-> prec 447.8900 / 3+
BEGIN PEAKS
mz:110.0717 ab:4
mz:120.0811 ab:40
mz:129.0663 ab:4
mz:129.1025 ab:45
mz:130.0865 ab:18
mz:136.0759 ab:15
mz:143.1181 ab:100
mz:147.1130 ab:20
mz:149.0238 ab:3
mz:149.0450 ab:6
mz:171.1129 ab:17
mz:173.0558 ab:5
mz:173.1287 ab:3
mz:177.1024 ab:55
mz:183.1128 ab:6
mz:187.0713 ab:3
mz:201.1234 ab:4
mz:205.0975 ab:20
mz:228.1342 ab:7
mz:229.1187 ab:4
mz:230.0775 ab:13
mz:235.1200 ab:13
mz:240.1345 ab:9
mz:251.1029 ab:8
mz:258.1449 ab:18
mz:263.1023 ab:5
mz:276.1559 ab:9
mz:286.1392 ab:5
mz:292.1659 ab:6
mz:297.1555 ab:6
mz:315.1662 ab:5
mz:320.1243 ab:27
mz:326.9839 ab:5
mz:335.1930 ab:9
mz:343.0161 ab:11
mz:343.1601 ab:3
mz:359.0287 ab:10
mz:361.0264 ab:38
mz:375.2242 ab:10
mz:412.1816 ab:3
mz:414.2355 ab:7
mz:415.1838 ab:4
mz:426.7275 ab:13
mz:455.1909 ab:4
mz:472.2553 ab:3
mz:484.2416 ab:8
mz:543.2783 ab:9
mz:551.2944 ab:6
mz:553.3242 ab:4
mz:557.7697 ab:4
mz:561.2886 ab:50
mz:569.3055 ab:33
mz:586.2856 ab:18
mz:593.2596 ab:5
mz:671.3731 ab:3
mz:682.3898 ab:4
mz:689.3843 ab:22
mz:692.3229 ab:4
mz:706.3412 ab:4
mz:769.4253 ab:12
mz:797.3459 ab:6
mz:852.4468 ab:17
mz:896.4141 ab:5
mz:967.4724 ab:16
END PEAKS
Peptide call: AVGFDYKGEVEK, strong, 90%
Mods: none | Formula: C61H92N14O20 | Theoretical neutral mass: 1340.6612 Da | Explained intensity: 71% | Bond coverage: 9 of 11 | Protein match: Hematopoietic lineage cell-specific protein (HCLS1, P14317) | Residues: 135-146 | Protein's organism: Homo sapiens | Observed mass: 1340.648 Da
Peak assignments:
BEGIN PEAKS
mz:110.0717 ab:4 (?)
mz:120.0811 ab:40 (immonium F)
mz:129.0663 ab:4 (?)
mz:129.1025 ab:45 (y1-H2O)
mz:130.0865 ab:18 (y1-NH3)
mz:136.0759 ab:15 (immonium Y)
mz:143.1181 ab:100 (a2)
mz:147.1130 ab:20 (y1)
mz:149.0238 ab:3 (?)
mz:149.0450 ab:6 (?)
mz:171.1129 ab:17 (b2)
mz:173.0558 ab:5 (?)
mz:173.1287 ab:3 (?)
mz:177.1024 ab:55 (internal-GF-CO)
mz:183.1128 ab:6 (?)
mz:187.0713 ab:3 (internal-GE)
mz:201.1234 ab:4 (internal-EV-CO)
mz:205.0975 ab:20 (internal-GF)
mz:228.1342 ab:7 (b3)
mz:229.1187 ab:4 (internal-EV)
mz:230.0775 ab:13 (?)
mz:235.1200 ab:13 (?)
mz:240.1345 ab:9 (?)
mz:251.1029 ab:8 (?)
mz:258.1449 ab:18 (y2-H2O)
mz:263.1023 ab:5 (internal-FD)
mz:276.1559 ab:9 (y2)
mz:286.1392 ab:5 (internal-GEV)
mz:292.1659 ab:6 (internal-YK)
mz:297.1555 ab:6 (internal-KGE-H2O)
mz:315.1662 ab:5 (internal-KGE)
mz:320.1243 ab:27 (internal-GFD)
mz:326.9839 ab:5 (?)
mz:335.1930 ab:9 (?)
mz:343.0161 ab:11 (?)
mz:343.1601 ab:3 (?)
mz:359.0287 ab:10 (?)
mz:361.0264 ab:38 (?)
mz:375.2242 ab:10 (y3)
mz:412.1816 ab:3 (?)
mz:414.2355 ab:7 (internal-KGEV)
mz:415.1838 ab:4 (internal-GEVE)
mz:426.7275 ab:13 (y7²⁺)
mz:455.1909 ab:4 (?)
mz:472.2553 ab:3 (?)
mz:484.2416 ab:8 (y8²⁺)
mz:543.2783 ab:9 (y5-H2O)
mz:551.2944 ab:6 (?)
mz:553.3242 ab:4 (?)
mz:557.7697 ab:4 (y9²⁺)
mz:561.2886 ab:50 (y5)
mz:569.3055 ab:33 (?)
mz:586.2856 ab:18 (y10²⁺)
mz:593.2596 ab:5 (?)
mz:671.3731 ab:3 (y6-H2O)
mz:682.3898 ab:4 (?)
mz:689.3843 ab:22 (y6)
mz:692.3229 ab:4 (?)
mz:706.3412 ab:4 (?)
mz:769.4253 ab:12 (?)
mz:797.3459 ab:6 (?)
mz:852.4468 ab:17 (y7)
mz:896.4141 ab:5 (?)
mz:967.4724 ab:16 (y8)
END PEAKS

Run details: The sample is from Homo sapiens. Dissociation method: HCD.